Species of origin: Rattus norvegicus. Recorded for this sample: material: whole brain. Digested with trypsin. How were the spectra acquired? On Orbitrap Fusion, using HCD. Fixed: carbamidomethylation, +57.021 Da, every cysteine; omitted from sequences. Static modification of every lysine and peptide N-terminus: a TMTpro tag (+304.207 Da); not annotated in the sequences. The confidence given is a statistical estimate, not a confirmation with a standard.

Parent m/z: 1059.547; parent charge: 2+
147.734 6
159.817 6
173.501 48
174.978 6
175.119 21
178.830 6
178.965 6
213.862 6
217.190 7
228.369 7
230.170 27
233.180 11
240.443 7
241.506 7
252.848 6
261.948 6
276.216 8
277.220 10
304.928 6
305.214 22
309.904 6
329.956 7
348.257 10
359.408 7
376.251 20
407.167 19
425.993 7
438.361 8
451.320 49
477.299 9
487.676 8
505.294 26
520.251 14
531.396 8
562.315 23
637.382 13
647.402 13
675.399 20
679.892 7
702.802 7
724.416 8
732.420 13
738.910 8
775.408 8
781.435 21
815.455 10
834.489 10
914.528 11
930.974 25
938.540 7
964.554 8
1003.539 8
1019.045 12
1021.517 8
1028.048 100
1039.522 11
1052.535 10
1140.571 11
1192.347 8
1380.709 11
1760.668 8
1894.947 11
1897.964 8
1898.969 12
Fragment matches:
m/z 451.320: y1
m/z 637.382: y3
m/z 724.416: y4
m/z 781.435: y5
m/z 1039.522: y7
m/z 1140.571: y8
m/z 376.251: b1
m/z 505.294: b2
m/z 562.315: b3
m/z 675.399: b4
m/z 732.420: b5
m/z 1021.517: y7-H2O
m/z 815.455: b6-CH4SO
m/z 914.528: b7-CH4SO
m/z 348.257: a1
m/z 477.299: a2
m/z 647.402: a4
m/z 305.214: intact tag
Assignment: AEGLGM[Oxidation]VTEEGSGEK, near certain
Monoisotopic mass: 2117.0807 Da; Intensity explained: 35%; Bond coverage: 11 of 14; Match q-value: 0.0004; Species: Rattus norvegicus; Neutral mass: 2117.079 Da; Order taken from the database: M6-V7, G13-E14